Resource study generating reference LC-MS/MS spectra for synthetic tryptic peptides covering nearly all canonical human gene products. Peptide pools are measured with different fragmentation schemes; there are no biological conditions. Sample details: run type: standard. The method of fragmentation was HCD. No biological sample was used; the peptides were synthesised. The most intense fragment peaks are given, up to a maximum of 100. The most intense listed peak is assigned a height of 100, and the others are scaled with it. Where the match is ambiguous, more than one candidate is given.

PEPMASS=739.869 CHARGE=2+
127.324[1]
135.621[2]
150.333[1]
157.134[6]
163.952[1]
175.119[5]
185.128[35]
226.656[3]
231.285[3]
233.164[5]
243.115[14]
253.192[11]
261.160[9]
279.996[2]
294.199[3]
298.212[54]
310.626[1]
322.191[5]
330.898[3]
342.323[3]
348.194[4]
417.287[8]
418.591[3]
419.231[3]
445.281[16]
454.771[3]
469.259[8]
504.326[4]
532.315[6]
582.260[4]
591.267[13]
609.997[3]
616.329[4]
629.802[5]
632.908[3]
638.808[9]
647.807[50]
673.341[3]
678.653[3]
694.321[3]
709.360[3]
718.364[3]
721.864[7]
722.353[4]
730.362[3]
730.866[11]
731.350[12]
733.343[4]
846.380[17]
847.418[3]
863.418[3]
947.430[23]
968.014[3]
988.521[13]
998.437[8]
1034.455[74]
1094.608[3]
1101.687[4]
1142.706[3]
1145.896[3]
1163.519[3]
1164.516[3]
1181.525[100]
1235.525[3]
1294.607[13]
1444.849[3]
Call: ALIFSTDDFFFR
Estimated confidence: very high, 99%
Modified residues: none
Neutral mass: 1477.723 Da
Residues whose order the peaks leave open: A1-L2
Matched peaks: 157.134 -> a2, 175.119 -> y1, 185.128 -> b2, 233.164 -> IF-CO internal, 261.160 -> IF internal, 298.212 -> b3, 322.191 -> y2, 348.194 -> IFS internal, 417.287 -> a4, 445.281 -> b4, 469.259 -> y3, 532.315 -> b5, 582.260 -> y9-H2O^2+, 591.267 -> y9^2+, 616.329 -> y4, 638.808 -> y10-H2O^2+, 647.807 -> y10^2+, 730.866 -> prec-H2O^2+, 731.350 -> y5, 846.380 -> y6, 863.418 -> b8, 947.430 -> y7, 1034.455 -> y8, 1163.519 -> y9-H2O, 1164.516 -> y9-H2O isotope, 1181.525 -> y9, 1294.607 -> y10